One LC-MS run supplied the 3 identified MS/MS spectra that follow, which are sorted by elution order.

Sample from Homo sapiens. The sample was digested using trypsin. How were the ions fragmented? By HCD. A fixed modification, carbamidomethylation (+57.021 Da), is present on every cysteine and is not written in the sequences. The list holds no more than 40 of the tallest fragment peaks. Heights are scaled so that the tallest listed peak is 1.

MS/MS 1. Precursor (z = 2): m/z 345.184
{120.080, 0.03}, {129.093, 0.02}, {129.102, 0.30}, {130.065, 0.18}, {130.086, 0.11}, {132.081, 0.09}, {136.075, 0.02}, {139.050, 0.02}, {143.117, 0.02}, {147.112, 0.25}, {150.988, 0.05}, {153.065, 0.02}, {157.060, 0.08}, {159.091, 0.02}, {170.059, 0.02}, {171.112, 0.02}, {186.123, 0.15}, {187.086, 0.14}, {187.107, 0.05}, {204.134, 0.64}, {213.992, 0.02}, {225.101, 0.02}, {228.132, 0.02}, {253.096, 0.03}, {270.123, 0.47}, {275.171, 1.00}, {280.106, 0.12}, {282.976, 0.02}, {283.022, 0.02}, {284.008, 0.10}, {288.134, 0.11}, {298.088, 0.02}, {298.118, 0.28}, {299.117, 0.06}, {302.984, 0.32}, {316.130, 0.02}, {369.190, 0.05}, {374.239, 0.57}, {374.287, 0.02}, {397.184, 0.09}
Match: EWVAGK - probable
Peak identities: [(275.171, "y(3)"), (204.134, "y(2)"), (374.239, "y(4)"), (129.102, "y(1)-18"), (298.118, "b(2)-18"), (147.112, "y(1)"), (186.123, "y(2)-18"), (130.086, "y(1)-17"), (288.134, "a(2)"), (397.184, "b(3)-18"), (187.107, "y(2)-17"), (171.112, "internal-VA"), (159.091, "Imm-W"), (143.117, "internal-VA-28"), (228.132, "internal-VAG"), (316.130, "b(2)")]

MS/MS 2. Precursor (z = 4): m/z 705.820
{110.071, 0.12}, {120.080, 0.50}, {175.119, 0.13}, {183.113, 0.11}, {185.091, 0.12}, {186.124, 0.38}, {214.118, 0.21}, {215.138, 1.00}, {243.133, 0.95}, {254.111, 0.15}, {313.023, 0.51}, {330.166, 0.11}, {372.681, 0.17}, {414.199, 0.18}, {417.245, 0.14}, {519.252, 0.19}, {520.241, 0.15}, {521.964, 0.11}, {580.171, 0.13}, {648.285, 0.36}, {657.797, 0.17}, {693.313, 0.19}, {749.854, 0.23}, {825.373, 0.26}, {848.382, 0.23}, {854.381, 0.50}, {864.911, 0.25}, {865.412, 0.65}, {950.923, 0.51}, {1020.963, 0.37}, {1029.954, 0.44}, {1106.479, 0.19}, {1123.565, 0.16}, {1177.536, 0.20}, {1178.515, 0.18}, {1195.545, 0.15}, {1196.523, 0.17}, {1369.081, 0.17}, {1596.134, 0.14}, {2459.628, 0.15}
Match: LESPSFTGTGDTEIAHATEDLENNGSK - probable
Peak identities: [(215.138, "a(2)"), (243.133, "b(2)"), (950.923, "y(18)^2+"), (120.080, "Imm-F"), (1029.954, "y(20)^2+"), (1020.963, "y(20)-18^2+"), (648.285, "y(6)"), (864.911, "y(16)^2+"), (749.854, "y(14)^2+"), (1177.536, "y(11)"), (1106.479, "y(10)"), (519.252, "y(5)"), (693.313, "y(13)^2+"), (657.797, "y(12)^2+"), (372.681, "y(7)-17^2+"), (185.091, "internal-SP"), (110.071, "Imm-H"), (330.166, "b(3)")]

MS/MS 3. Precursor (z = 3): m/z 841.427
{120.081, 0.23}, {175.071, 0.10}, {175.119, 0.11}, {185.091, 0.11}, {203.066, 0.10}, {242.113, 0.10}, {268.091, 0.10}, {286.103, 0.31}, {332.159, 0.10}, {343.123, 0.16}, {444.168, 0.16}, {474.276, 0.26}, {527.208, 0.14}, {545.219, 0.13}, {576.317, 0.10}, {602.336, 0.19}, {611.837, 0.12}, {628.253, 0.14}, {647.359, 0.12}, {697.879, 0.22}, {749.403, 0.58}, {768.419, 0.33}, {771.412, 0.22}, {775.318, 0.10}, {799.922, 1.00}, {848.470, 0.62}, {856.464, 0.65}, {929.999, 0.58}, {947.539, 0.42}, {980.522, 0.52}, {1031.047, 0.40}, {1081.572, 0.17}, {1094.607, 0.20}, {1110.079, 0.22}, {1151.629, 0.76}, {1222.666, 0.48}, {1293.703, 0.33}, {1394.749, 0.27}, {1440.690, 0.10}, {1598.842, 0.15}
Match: DSTGTTTFLGFTAAGFVVFQGNKR - secure
Peak identities: [(799.922, "y(15)^2+"), (1151.629, "y(10)"), (856.464, "y(16)^2+"), (848.470, "y(7)"), (929.999, "y(17)^2+"), (749.403, "y(6)"), (980.522, "y(18)^2+"), (1222.666, "y(11)"), (947.539, "y(8)"), (1031.047, "y(19)^2+"), (1293.703, "y(12)"), (286.103, "b(3)-18"), (1394.749, "y(13)"), (474.276, "y(4)"), (120.081, "Imm-F"), (697.879, "y(13)^2+"), (1110.079, "y(21)^2+"), (771.412, "y(14)^2+"), (1094.607, "y(9)"), (602.336, "y(5)"), (1081.572, "y(20)^2+"), (343.123, "b(4)-18"), (444.168, "b(5)-18"), (1598.842, "y(15)"), (545.219, "b(6)-18"), (611.837, "y(11)^2+"), (647.359, "y(12)^2+"), (175.119, "y(1)"), (175.071, "a(2)"), (203.066, "b(2)"), (576.317, "y(10)^2+")]